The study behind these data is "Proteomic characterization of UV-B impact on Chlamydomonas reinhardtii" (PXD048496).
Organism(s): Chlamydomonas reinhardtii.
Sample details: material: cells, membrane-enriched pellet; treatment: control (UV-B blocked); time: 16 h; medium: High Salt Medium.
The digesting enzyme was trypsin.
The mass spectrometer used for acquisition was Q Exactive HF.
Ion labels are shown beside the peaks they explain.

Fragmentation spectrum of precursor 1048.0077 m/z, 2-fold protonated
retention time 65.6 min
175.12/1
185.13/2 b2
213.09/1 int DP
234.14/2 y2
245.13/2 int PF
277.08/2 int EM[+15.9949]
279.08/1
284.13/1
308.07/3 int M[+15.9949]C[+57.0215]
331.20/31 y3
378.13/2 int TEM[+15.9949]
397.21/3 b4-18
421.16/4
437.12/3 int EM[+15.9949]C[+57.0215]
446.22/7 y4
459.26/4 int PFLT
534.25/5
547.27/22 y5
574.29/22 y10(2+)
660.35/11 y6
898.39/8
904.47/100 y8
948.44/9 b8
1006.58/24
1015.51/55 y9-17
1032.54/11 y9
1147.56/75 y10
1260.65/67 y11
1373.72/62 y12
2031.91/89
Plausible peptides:
- IATEM[+15.9949]C[+57.0215]LLDQPFLTDPSK, 99%
Calculated mass: 2094.0013 Da
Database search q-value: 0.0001